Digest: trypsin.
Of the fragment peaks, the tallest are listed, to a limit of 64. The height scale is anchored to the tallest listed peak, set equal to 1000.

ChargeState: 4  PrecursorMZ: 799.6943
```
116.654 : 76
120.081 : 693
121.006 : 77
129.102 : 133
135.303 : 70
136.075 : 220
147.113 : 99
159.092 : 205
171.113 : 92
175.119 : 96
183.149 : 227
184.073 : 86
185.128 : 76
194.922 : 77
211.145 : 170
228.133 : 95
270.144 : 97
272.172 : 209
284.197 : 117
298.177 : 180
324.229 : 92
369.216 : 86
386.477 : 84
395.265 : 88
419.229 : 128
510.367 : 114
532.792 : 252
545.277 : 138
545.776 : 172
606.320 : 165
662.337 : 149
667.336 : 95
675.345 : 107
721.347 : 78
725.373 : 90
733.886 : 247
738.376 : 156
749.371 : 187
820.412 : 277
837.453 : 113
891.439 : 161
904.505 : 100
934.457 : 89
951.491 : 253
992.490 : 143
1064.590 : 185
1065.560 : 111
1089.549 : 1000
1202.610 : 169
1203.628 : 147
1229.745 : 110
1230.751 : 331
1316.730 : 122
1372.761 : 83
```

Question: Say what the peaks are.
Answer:
175.119 → y_1
272.172 → y_2
662.337 → y_5
749.371 → y_6
820.412 → y_7
891.439 → y_8
992.490 → y_9
1089.549 → y_10
545.277 → y_10(2+)
1202.610 → y_11
211.145 → b_2
324.229 → b_3
667.336 → b_6
738.376 → b_7
837.453 → b_8
951.491 → b_9
1064.590 → b_10
721.347 → b_7-NH3
934.457 → b_9-NH3
183.149 → a_2
171.113 → int(AV)
185.128 → int(AL)
228.133 → int(NL)
270.144 → int(PTA)
284.197 → int(LVA)
120.081 → F immonium
159.092 → W immonium
545.776 → y_10(2+) iso1

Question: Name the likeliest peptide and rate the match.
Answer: PILDNNAVNLFSSVLVALLLPTAASGFWPR (99%)

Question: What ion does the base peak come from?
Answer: m/z 1089.549 is identified as y_10, representing the last 10 residues (PTAASGFWPR), charge 1+.

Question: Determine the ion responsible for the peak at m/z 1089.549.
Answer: Peak at m/z 1089.549, assigned y_10: the last 10 residues (PTAASGFWPR), charge 1+.